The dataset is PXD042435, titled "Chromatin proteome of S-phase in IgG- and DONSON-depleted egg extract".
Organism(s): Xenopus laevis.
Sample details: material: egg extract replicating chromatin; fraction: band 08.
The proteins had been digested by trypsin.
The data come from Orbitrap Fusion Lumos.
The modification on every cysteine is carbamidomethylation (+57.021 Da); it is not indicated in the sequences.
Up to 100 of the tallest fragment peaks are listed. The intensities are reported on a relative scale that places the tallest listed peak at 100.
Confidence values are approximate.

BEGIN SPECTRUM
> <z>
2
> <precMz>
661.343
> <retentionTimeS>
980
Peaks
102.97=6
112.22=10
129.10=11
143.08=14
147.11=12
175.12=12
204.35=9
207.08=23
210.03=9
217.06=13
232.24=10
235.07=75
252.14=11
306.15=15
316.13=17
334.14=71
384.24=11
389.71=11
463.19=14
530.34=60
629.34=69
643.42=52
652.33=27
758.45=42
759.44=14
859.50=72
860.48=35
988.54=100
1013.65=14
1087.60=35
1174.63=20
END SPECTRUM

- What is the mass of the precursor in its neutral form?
  Result 1320.671 Da; calc: (m/z − 1.00728) × 2.

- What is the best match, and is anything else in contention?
  M[Oxidation]SVETDIGGLRK - firm, 99%

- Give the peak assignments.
  y1-H2O at 129.10; y1 at 147.11; a2 at 207.08; b2-H2O at 217.06; b2 at 235.07; a3 at 306.15; b3-H2O at 316.13; b3 at 334.14; internal GGLR at 384.24; b4 at 463.19; y5 at 530.34; p-CH4SO++ at 629.34; y6 at 643.42; p-H2O++ at 652.33; y7 at 758.45; y8 at 859.50; y9 at 988.54; y10 at 1087.60; y11 at 1174.63

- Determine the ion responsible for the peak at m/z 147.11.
  m/z 147.11 = y1; the last residue (K), charge 1+.

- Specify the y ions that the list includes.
  y1, y5, y6, y7, y8, y9, y10 and y11.